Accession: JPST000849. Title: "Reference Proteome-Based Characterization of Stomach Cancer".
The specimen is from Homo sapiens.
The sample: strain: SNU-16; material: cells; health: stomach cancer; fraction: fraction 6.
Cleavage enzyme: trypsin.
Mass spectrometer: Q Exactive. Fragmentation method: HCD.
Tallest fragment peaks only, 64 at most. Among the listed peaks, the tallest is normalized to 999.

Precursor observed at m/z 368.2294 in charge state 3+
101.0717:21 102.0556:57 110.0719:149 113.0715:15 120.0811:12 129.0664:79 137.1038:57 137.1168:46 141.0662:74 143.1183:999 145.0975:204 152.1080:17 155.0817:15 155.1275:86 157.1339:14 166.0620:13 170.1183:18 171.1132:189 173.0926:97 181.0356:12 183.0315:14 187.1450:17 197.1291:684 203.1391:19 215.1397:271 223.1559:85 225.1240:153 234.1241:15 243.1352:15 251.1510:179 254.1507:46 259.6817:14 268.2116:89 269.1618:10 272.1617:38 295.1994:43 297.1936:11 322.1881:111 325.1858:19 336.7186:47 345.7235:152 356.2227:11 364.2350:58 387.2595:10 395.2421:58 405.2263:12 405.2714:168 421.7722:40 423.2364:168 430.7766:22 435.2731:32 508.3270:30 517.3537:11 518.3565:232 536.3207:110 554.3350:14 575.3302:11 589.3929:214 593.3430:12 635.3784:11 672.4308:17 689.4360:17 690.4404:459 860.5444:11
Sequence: ELGITALHIK[+8.0142]
Reliability: 0.99
Elemental formula: C44[13C]6H87N11[15N]2O14; Share of listed intensity explained: 46%; Cleavages seen: 7 of 9; Protein: Small ribosomal subunit protein uS11 (RPS14, P62263); Organism: Homo sapiens; Precursor neutral mass: 1101.666 Da
Ions assigned:
y1 155.1275
y2 268.2116
y3 405.2714
y3(2+) 203.1391
y4 518.3565
y4(2+) 259.6817
y5 589.3929
y5(2+) 295.1994
y6 690.4404
y6(2+) 345.7235
y8 860.5444
y8(2+) 430.7766
b2 243.1352
y1-18 137.1168
y3-18 387.2595
y6-18 672.4308
y6-18(2+) 336.7186
y8-18(2+) 421.7722
b2-18 225.1240
a1 102.0556
a2 215.1397
a3 272.1617
ALH internal 322.1881
LHI internal 364.2350
TALH internal 423.2364
ALHI internal 435.2731
immonium H 110.0719